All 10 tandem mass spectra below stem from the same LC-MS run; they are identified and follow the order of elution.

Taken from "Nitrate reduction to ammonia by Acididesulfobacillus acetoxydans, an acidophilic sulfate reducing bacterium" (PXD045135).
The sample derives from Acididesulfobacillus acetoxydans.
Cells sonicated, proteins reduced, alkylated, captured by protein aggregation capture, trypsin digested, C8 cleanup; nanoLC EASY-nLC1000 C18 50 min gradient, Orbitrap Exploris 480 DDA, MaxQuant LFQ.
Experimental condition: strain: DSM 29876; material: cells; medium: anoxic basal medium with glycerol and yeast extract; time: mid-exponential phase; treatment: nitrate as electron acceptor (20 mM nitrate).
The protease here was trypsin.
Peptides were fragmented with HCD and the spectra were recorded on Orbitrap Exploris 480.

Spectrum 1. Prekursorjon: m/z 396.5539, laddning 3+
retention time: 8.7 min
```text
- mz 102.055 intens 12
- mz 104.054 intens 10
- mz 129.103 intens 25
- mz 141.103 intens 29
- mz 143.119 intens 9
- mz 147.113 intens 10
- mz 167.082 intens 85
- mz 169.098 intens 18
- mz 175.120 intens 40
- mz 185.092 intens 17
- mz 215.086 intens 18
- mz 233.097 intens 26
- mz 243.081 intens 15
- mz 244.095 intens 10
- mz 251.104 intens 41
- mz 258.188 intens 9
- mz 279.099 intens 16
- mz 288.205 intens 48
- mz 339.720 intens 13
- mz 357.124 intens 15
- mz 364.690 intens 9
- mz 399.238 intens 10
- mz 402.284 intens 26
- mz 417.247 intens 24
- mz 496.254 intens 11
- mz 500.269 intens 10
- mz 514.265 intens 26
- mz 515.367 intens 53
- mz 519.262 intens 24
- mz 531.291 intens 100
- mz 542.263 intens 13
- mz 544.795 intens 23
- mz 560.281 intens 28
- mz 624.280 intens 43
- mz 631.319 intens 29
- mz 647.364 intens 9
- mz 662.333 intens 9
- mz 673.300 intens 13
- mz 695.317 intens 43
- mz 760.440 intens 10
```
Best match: VAEQLKPSGMK
Conf.: 90%
PTMs: none | Bonds covered: 5 of 10
Annotated peaks:
147.11: y1 +K
519.26: y5
647.36: y6 +K
760.44: y7 +L
544.80: y10 2+ +AEQ
129.10: y1-H2O
500.27: y9-H2O 2+
143.12: a2
102.06: Imm-E
104.05: Imm-M

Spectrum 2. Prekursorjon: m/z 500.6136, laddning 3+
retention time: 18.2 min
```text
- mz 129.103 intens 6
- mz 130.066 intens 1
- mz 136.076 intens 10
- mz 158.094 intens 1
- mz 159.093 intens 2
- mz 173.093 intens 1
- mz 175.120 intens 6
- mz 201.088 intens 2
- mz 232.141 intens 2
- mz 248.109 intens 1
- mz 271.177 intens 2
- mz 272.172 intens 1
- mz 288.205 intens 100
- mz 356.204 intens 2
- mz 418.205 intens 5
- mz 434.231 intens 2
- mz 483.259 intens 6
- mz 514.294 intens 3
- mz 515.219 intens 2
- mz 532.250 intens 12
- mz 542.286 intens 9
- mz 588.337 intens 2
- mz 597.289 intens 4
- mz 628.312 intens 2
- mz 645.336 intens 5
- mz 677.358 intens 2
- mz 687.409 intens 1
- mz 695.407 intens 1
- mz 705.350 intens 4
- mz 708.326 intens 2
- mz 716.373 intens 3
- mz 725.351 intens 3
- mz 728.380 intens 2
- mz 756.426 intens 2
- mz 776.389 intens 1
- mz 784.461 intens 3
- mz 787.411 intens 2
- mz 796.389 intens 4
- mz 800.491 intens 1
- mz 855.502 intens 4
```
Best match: VKVGEVTAALNGEGR
Conf.: 99%
PTMs: none | Bonds covered: 7 of 14
Annotated peaks:
175.12: y1 +R
232.14: y2 +G
418.21: y4 +GE
532.25: y5 +N
645.34: y6 +L
716.37: y7 +A
787.41: y8 +A
784.46: b8
855.50: b9 +A
158.09: y1-NH3
515.22: y5-NH3
628.31: y6-NH3
695.41: b7-H2O
Probably mixed in: RGAAWYAQYGTEK, 3+, precursor 500.92. Ions: b4 356.20, b5 542.29, y5 597.29, b6 705.35, y6 725.35, b7 776.39, y7 796.39

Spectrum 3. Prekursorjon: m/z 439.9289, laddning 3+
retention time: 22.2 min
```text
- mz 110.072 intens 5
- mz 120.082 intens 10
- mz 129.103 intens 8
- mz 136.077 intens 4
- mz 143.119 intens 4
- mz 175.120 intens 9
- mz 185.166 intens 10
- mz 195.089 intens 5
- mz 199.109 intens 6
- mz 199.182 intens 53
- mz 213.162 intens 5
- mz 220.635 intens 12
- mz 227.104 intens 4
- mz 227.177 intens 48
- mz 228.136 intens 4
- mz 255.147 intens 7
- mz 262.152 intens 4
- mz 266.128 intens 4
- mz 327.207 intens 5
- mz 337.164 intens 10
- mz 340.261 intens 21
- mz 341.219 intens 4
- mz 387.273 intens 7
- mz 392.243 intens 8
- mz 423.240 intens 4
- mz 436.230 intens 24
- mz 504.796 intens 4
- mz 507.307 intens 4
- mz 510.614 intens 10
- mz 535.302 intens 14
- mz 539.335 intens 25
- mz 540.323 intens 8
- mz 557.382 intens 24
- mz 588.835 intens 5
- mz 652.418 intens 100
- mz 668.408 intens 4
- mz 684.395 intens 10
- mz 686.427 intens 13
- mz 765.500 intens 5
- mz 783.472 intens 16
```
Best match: GHAAVVPEGLLVR
Conf.: 99%
PTMs: none | Bonds covered: 9 of 12
Annotated peaks:
175.12: y1 +R
387.27: y3 +LV
557.38: y5 +GL
686.43: y6 +E
783.47: y7 +P
392.24: y7 2+
195.09: b2 +GH
266.13: b3 +A
337.16: b4 +A
436.23: b5 +V
535.30: b6 +V
668.41: y6-H2O
507.31: a6
341.22: int. AAVV
110.07: Imm-H
Probably mixed in: LILVPAPR, 2+, precursor 439.80. Ions: b2 227.18, b3 340.26, y5 539.34, y6 652.42, y7 765.50

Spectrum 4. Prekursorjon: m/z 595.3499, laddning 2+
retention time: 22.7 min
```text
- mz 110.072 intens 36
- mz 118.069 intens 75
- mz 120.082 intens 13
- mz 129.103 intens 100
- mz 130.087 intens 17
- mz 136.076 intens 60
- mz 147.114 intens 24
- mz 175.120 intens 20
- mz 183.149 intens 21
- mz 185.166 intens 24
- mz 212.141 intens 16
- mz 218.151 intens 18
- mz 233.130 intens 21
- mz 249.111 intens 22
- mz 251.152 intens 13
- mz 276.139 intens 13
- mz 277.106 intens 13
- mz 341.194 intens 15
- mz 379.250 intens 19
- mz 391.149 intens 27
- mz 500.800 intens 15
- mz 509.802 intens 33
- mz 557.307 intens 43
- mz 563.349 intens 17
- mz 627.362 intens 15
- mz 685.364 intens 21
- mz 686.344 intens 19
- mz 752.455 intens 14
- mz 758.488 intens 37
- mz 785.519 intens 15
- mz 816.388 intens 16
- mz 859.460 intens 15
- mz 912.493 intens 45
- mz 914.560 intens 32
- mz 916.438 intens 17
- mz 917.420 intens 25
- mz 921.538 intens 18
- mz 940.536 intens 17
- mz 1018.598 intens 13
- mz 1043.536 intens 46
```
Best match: M[+15.9949]KELVELLAK
Conf.: 90%
PTMs: oxidation on M1 | Bonds covered: 5 of 9
Annotated peaks:
147.11: y1 +K
218.15: y2 +A
785.52: y7
914.56: y8 +E
276.14: b2 +M[+15.9949]K
859.46: b7
129.10: y1-H2O
130.09: y1-NH3
212.14: b2-CH4SO
563.35: p-CH4SO 2+

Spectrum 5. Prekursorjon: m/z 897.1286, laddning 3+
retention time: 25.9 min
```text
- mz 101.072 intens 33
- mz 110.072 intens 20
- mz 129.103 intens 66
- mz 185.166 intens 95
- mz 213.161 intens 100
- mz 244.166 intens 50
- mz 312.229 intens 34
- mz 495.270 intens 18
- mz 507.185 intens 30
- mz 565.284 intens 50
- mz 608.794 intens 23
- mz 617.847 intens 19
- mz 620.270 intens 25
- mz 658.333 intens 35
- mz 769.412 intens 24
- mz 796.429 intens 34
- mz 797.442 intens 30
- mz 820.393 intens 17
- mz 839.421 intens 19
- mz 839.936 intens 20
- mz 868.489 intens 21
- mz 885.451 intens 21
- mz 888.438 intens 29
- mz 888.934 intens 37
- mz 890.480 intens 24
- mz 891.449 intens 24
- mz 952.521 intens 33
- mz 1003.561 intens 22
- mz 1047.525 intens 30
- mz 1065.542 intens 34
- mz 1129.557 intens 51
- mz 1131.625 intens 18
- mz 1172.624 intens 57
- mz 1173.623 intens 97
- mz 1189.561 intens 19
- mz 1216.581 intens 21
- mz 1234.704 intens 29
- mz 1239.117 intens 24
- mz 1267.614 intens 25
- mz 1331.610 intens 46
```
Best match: IVVMKDGFIQQVDSPM[+15.9949]NLYNHPK
Conf.: 99%
PTMs: oxidation on M16 | Bonds covered: 12 of 22
Annotated peaks:
244.17: y2 +PK
495.27: y4 +NH
658.33: y5 +Y
885.45: y7 +NL
1129.56: y9 +PM[+15.9949]
565.28: y9 2+
1216.58: y10 +S
608.79: y10 2+
1331.61: y11 +D
1189.56: y20 2+
1239.12: y21 2+ +V
213.16: b2 +IV
312.23: b3 +V
890.48: b8
1003.56: b9 +I
1131.63: b10 +Q
129.10: y1-H2O
1267.61: y11-CH4SO
185.17: a2
891.45: p-NH3 3+
101.07: Imm-Q
110.07: Imm-H

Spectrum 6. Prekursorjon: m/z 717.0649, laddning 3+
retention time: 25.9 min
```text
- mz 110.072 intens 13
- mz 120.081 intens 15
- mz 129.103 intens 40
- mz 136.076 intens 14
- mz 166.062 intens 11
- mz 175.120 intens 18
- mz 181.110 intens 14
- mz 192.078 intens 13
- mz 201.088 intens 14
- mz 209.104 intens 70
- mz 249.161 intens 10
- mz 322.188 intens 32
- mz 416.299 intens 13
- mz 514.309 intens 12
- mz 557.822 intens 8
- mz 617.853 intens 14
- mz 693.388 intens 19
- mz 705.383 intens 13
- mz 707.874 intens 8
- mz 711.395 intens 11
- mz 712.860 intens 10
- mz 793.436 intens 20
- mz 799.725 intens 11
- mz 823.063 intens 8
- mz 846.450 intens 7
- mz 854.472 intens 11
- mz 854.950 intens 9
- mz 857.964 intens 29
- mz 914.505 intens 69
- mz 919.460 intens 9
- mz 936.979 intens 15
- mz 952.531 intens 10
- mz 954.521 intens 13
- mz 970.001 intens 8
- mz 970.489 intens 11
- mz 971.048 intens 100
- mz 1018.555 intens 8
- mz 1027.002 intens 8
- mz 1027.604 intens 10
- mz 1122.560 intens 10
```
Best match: AHLLETLQEGETVQGIVRR
Conf.: 90%
PTMs: none | Bonds covered: 7 of 18
Annotated peaks:
175.12: y1 +R
557.82: y10 2+
793.44: y14 2+
857.96: y15 2+ +E
914.51: y16 2+ +L
971.05: y17 2+ +L
693.39: y18 3+ +H
209.10: b2 +AH
322.19: b3 +L
181.11: a2
711.40: p-NH3 3+
110.07: Imm-H

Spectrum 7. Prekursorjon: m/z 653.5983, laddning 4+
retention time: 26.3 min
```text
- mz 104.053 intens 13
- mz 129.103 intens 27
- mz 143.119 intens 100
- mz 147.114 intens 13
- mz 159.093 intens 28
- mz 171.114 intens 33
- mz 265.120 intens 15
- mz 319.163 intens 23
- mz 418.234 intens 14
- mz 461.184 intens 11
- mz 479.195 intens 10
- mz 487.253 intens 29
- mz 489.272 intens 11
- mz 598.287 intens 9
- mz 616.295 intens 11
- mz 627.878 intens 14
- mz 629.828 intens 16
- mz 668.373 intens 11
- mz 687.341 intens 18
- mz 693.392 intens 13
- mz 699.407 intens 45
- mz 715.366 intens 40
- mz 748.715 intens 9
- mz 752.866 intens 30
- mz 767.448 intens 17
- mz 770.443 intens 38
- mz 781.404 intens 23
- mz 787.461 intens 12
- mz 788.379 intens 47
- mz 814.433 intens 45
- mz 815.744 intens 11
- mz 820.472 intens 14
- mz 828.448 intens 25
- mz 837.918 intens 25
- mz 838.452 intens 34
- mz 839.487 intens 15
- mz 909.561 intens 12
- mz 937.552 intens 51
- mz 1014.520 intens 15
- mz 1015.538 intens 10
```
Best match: GIVVREPSVVAMDMDNKAPLAVGDK
Conf.: 99%
PTMs: none | Bonds covered: 13 of 24
Annotated peaks:
147.11: y1 +K
319.16: y3 +GD
418.23: y4 +V
489.27: y5 +A
699.41: y7 +PL
770.44: y8 +A
629.83: y12 2+
687.34: y13 2+ +D
752.87: y14 2+ +M
788.38: y15 2+ +A
837.92: y16 2+ +V
781.40: y22 3+
814.43: y23 3+ +V
171.11: b2 +GI
937.55: b9
129.10: y1-H2O
820.47: b8-H2O
143.12: a2
909.56: a9
104.05: Imm-M
Probably mixed in: EYWIVEPENK, 2+, precursor 653.82. Ions: b3 479.20, y4 487.25, y5 616.30, y6 715.37, y7 828.45

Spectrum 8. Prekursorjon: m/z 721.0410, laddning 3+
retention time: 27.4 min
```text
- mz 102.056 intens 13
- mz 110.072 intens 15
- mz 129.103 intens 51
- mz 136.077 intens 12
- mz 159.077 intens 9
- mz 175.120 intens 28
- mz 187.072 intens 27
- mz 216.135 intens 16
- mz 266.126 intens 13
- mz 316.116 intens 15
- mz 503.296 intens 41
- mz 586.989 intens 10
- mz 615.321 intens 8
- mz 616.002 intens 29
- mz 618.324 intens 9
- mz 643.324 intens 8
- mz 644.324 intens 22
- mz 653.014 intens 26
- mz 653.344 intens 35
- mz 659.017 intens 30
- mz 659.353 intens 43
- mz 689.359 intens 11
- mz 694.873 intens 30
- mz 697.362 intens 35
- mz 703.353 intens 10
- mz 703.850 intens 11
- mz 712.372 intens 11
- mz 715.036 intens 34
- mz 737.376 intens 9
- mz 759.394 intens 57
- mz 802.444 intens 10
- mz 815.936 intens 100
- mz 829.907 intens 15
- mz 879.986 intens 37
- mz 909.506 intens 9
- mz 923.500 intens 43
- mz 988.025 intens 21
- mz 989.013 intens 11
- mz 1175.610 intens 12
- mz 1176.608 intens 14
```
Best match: ADESKLEAIRDMLADKAER
Conf.: 99%
PTMs: none | Bonds covered: 13 of 18
Annotated peaks:
175.12: y1 +R
503.30: y4 +KAE
618.32: y5 +D
689.36: y6 +A
802.44: y7 +L
659.35: y11 2+
694.87: y12 2+ +A
759.39: y13 2+ +E
815.94: y14 2+ +L
879.99: y15 2+ +K
923.50: y16 2+ +S
616.00: y16 3+
988.03: y17 2+ +E
659.02: y17 3+
697.36: y18 3+ +D
187.07: b2 +AD
316.12: b3 +E
266.13: b5 2+ +SK
644.32: b6 +L
829.91: b15 2+
159.08: a2
715.04: p-H2O 3+
216.14: int. SK
102.06: Imm-E

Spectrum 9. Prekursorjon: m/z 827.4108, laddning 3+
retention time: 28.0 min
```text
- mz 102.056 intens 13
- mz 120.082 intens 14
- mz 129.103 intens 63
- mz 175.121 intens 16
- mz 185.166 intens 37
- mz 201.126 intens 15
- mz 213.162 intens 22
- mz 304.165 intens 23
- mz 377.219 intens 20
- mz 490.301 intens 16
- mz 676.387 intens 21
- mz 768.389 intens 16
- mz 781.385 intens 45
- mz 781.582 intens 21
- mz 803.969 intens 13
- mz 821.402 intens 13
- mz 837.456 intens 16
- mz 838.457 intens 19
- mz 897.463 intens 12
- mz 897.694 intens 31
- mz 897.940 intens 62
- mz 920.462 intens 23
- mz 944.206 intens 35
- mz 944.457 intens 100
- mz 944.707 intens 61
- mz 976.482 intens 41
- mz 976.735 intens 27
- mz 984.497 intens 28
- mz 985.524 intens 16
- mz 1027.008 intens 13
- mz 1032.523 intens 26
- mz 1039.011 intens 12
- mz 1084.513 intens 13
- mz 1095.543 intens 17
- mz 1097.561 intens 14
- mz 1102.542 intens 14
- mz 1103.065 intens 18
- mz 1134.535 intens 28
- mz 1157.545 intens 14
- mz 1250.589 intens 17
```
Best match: VLTNADLEKM[+15.9949]VDTNDEWITTR
Conf.: 90%
PTMs: oxidation on M10 | Bonds covered: 8 of 20
Annotated peaks:
175.12: y1 +R
377.22: y3 +TT
490.30: y4 +I
676.39: y5 +W
920.46: y7 +DE
1250.59: y10 +DTN
1027.01: y17 2+
1134.54: y19 2+ +TN
213.16: b2 +VL
1102.54: y19-CH4SO 2+
185.17: a2
821.40: p-H2O 3+
102.06: Imm-E

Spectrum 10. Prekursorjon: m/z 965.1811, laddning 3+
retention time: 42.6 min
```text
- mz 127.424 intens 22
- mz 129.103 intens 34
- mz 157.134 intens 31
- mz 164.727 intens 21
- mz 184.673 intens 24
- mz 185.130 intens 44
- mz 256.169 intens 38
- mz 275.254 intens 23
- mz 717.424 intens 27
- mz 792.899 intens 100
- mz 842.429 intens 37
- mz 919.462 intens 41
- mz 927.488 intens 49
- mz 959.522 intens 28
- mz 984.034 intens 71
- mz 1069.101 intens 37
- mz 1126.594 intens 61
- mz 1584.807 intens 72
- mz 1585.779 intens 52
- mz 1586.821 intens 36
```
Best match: LAAETGVDGILAVVPYYNKPSQDGLFR
Conf.: 90%
PTMs: none | Bonds covered: 8 of 26
Annotated peaks:
919.46: y8
1584.81: y13
792.90: y13 2+
842.43: y14 2+ +V
984.03: y17 2+ +LAV
1069.10: y19 2+ +GI
1126.59: y20 2+ +D
185.13: b2 +LA
256.17: b3 +A
927.49: b10
157.13: a2
959.52: p-NH3 3+